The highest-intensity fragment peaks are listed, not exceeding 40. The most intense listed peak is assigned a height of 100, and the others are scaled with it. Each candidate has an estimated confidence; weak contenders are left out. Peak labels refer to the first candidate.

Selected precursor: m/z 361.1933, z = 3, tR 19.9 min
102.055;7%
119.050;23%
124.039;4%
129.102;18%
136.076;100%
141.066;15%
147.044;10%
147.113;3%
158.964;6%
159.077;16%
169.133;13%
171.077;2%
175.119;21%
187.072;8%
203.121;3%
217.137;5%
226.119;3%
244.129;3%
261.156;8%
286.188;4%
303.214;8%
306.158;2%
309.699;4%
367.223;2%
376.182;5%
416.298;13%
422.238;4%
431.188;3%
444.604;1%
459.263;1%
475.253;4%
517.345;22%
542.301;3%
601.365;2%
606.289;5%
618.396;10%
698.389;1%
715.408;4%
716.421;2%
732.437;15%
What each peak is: [(102.055, "imm. E"), (136.076, "imm. Y"), (159.077, "int GE-CO"), (175.119, "y1"), (187.072, "int GE"), (286.188, "y2-NH3"), (303.214, "y2"), (309.699, "y5 2+"), (416.298, "y3"), (422.238, "y7-H2O 2+"), (517.345, "y4"), (601.365, "y5-NH3"), (618.396, "y5"), (715.408, "y6-NH3"), (732.437, "y6")]
Likeliest peptide: YGENTTLKR (confidence 0.99)
PTMs: none | Chemical formula: C46H76N14O16 | Theoretical neutral mass: 1080.5564 Da | Share of listed intensity explained: 62% | Cleavages seen: 6 of 8 | Measured neutral mass: 1080.558 Da | Order not shown by the fragments: Y1-E3

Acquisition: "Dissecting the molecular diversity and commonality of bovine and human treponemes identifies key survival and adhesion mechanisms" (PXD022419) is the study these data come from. The sample: material: cell pellet. Enzyme used for proteolysis: trypsin. The spectra were recorded on Q Exactive.